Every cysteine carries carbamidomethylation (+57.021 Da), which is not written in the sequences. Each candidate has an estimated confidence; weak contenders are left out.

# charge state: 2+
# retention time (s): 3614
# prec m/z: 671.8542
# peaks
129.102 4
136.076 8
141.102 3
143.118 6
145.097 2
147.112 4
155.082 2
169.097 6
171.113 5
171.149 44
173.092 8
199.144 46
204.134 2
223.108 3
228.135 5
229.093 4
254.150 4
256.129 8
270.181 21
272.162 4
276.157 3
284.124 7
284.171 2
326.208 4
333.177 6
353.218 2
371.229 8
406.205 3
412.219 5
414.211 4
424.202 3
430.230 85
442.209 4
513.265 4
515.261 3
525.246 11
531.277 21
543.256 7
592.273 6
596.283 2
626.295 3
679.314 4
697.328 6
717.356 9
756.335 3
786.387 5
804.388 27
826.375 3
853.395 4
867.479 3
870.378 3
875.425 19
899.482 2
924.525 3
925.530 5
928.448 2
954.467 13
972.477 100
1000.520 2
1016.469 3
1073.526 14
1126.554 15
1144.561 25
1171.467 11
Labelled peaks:
147.112 → y1 +K
276.157 → y2 +E
333.177 → y3 +G
430.230 → y4 +P
531.277 → y5 +T
717.356 → y6 +W
804.388 → y7 +S
875.425 → y8 +A
972.477 → y9 +P
1073.526 → y10 +T
1144.561 → y11 +A
199.144 → b2 +VV
270.181 → b3 +A
371.229 → b4 +T
129.102 → y1-H2O
412.219 → y4-H2O
513.265 → y5-H2O
954.467 → y9-H2O
1126.554 → y11-H2O
353.218 → b4-H2O
171.149 → a2
141.102 → int. PA-CO
143.118 → int. VA-CO
145.097 → int. AT-CO
155.082 → int. PG
169.097 → int. PA
171.113 → int. VA
173.092 → int. AT
254.150 → int. VAT-H2O
256.129 → int. PAS
272.162 → int. VAT
284.124 → int. PGE
442.209 → int. PASW
543.256 → int. PASWT
Proposed sequence: VVATPASWTPGEK - 99%
Chemical formula: C61H95N15O19
Precursor mass error: +0.7 ppm
Protein match: 1-Cys peroxiredoxin (g.13796, A0A1B6G202)
Location: 198-210

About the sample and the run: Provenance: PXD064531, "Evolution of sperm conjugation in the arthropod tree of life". Recorded for this sample: organism: Cuerna striata; material: spermatostyles (pooled from several males); extract: SDS-PAGE gel slice, in-gel tryptic digest; fraction: gel slice 3. Peptides were produced with trypsin as the protease. Instrument of acquisition: Orbitrap Fusion Lumos.